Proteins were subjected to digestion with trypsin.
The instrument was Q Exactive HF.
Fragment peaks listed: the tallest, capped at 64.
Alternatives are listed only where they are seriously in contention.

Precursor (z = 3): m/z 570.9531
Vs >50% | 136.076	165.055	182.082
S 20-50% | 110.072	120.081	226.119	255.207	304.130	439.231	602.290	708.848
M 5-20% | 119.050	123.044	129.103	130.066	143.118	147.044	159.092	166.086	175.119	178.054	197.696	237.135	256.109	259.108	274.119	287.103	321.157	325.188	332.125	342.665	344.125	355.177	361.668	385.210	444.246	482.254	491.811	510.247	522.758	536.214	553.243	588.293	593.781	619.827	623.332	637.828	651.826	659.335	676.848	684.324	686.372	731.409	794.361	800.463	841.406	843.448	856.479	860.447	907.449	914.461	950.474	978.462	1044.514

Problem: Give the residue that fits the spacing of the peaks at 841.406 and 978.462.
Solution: The residue mass of histidine (H) is 137.059, which matches the gap of 137.056.

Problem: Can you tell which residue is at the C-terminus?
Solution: Residue: tyrosine (Y).

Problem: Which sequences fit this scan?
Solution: WSVHIAM(ox)HPQVNIY (very strong, 99%)

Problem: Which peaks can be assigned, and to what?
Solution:
Y immonium 136.076
y1 182.082
b12(2+) 708.848
H immonium 110.072
b10(2+) 602.290
int PQVN 439.231
W immonium 159.092
b8 978.462
b4 510.247
b11(2+) 651.826
b8-CH4SO 914.461
b5 623.332
int PQV 325.188
b2 274.119
b2-H2O 256.109
a4 482.254
a8 950.474
b3-H2O 355.177
b10-NH3(2+) 593.781
b7 841.406

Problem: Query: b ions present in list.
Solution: b2, b4, b5, b7, b8, b10, b11 and b12.

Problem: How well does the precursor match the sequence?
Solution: Calculated m/z 570.9522 implies an error of +1.6 ppm.

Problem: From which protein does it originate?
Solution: Fascin (FSCN1, Q16658), residues 132 to 145.